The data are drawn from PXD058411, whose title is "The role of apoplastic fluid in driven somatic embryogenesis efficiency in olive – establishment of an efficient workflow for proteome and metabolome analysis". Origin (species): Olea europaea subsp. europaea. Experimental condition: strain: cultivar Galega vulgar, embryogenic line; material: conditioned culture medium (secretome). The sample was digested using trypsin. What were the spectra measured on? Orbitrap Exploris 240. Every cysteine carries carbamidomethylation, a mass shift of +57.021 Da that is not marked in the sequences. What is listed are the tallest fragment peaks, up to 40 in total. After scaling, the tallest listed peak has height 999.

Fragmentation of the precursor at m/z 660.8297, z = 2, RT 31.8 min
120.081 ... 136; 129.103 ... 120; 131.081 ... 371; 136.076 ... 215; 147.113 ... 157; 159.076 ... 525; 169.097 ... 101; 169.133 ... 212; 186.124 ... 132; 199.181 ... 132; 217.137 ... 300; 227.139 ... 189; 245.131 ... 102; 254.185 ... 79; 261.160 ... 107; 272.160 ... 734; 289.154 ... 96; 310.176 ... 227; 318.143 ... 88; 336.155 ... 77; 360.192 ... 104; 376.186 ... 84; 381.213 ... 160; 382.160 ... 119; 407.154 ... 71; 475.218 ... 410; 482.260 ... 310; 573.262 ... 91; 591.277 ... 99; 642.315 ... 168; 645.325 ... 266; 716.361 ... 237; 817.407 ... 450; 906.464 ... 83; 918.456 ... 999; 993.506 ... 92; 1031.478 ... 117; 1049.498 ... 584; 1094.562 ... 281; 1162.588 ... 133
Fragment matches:
| m/z | ion |
|---|---|
| 147.11 | y1+ +K |
| 310.18 | y2+ +Y |
| 381.21 | y3+ +A |
| 482.26 | y4+ +T |
| 645.33 | y5+ +Y |
| 716.36 | y6+ +A |
| 817.41 | y7+ +T |
| 918.46 | y8+ +T |
| 1049.50 | y9+ +M |
| 1162.59 | y10+ +L |
| 159.08 | b2+ +SA |
| 272.16 | b3+ +L |
| 129.10 | y1-H2O+ |
| 1031.48 | y9-H2O+ |
| 131.08 | a2+ |
| 217.14 | internal LM-CO |
| 245.13 | internal LM |
| 318.14 | internal TAY-H2O |
| 336.16 | internal TAY |
| 136.08 | imm. Y |
Likeliest peptide: SALMTTAYTAYK
Certainty: 0.99
Modifications: none
Chemical formula: C59H93N13O19S
Calculated monoisotopic mass: 1319.6431 Da
Mass error: +1.3 ppm
Matched intensity: 69%
Cleavages seen: 10 of 11
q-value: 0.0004